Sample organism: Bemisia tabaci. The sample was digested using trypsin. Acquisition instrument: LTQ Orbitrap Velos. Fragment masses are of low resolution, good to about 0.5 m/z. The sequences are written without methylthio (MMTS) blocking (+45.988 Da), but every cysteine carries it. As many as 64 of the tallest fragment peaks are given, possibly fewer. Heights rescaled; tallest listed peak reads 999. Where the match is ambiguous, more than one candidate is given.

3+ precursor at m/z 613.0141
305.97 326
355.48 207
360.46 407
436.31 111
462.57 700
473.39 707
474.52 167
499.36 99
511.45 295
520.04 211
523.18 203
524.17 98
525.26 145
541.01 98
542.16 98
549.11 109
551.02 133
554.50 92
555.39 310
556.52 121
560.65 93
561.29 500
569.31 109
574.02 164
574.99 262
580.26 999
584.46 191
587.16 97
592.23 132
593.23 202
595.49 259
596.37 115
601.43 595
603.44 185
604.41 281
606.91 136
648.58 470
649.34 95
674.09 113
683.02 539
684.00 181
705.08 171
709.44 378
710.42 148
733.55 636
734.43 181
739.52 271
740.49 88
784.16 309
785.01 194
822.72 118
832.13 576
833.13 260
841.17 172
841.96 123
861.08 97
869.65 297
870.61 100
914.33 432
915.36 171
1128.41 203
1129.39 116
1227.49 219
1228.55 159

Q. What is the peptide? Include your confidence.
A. VGNTGIKEDTLVHIGKR [99%]

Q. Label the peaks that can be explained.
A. 580.26 -> y16^3 | 473.39 -> y4 | 462.57 -> y8^2 | 733.55 -> y13^2 | 832.13 -> b16^2 | 683.02 -> b13^2 | 561.29 -> y15^3 | 648.58 -> y11^2 | 914.33 -> b9 | 360.46 -> y3 | 709.44 -> y6 | 305.97 -> y5^2 | 784.16 -> y14^2 | 869.65 -> y16^2 | 739.52 -> b14^2 | 1227.49 -> b12 | 520.04 -> y9^2 | 1128.41 -> b11 | 523.18 -> y14^3 | 584.46 -> y10^2 | 841.17 -> y15^2 | 915.36 -> b9 13C | 705.08 -> y12^2 | 474.52 -> y4 13C | 1228.55 -> b12 13C | 710.42 -> y6 13C | 525.26 -> b6-NH3 | 822.72 -> y7 | 1129.39 -> b11 13C | 674.09 -> b13-H2O^2 | 499.36 -> b10-H2O^2 | 542.16 -> b6

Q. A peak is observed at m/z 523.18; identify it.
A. The peak at m/z 523.18 comes from y14^3, that is, the last 14 residues (TGIKEDTLVHIGKR), charge 3+.

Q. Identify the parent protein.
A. 2-oxoglutarate dehydrogenase complex component E1 (BEMITA_LOCUS5149, A0A9P0F2D5), residues 612 to 628.